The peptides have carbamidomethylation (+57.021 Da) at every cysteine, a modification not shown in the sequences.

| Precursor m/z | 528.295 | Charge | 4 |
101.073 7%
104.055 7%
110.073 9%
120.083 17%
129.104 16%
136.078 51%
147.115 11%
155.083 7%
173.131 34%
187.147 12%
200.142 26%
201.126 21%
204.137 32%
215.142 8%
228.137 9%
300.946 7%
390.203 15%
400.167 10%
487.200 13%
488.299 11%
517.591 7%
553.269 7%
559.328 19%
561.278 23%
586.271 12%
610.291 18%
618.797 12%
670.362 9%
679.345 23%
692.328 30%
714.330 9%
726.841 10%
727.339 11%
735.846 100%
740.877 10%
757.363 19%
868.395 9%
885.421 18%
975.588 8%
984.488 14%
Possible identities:
- LYLHHVLVMPGYQGQGLGK: possible
Neutral mass: 2109.151 Da
Fragment annotation: 136.078 is immonium Y, 204.137 is y2+, 559.328 is y6+, 129.104 is y1-H2O+, 488.299 is b8++, 147.115 is y1+, 110.073 is immonium H, 670.362 is y7-NH3+, 228.137 is internal GLG, 975.588 is b8+, 101.073 is immonium Q, 104.055 is immonium M
Likely co-fragmented peptide: ISFDHVQFGYGEGK/3 at m/z 528.60, with 201.126 is b2+, 390.203 is y4+, 553.269 is y5+, 610.291 is y6+, 757.363 is y7+, 885.421 is y8+, 984.488 is y9+

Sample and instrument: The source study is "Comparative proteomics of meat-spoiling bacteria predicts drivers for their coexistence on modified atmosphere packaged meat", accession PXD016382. Experimental condition: material: bacterial cells; medium: meat simulation medium; time: exponential growth phase. Protease: trypsin. Peptides were fragmented with HCD and the spectra were recorded on Q Exactive HF-X.